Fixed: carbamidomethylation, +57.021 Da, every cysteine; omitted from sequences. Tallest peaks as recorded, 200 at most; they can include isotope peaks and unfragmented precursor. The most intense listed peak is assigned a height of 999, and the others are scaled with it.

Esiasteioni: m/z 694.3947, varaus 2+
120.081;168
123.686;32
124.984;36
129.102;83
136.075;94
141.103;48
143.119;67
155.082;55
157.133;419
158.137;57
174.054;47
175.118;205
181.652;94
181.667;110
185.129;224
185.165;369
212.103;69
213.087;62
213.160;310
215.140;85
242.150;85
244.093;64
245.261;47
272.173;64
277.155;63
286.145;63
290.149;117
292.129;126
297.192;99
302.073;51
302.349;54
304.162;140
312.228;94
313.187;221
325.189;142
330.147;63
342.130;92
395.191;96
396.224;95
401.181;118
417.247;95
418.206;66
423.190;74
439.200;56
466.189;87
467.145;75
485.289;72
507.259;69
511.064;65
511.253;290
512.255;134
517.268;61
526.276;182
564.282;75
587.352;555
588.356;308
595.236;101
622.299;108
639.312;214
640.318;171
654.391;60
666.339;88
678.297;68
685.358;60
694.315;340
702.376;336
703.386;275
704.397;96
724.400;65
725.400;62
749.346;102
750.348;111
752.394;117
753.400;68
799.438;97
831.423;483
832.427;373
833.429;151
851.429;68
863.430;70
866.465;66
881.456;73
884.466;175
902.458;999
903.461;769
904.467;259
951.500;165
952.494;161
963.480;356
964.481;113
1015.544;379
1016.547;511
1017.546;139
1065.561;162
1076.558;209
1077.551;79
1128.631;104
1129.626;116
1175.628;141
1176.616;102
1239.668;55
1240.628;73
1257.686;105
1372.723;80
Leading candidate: IVVLGDAW(diox)ELLK
Confidence: 0.35
Alternative assignments: anything else (prob. 0.65)
Peaks accounted for:
ion	m/z
y1-H2O	129.102
a2	185.165
b2	213.160
b3	312.228
y6++	396.224
y5-H2O	702.376
y5-H2O 13C	703.386
y8	963.480
y8 13C	964.481
y9	1076.558
y10	1175.628
y11-NH3	1257.686

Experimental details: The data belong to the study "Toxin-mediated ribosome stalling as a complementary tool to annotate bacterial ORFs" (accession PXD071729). The sample analysed here came from Mycobacterium tuberculosis H37Rv. Enzyme used for proteolysis: trypsin. Acquisition was done on Orbitrap Eclipse.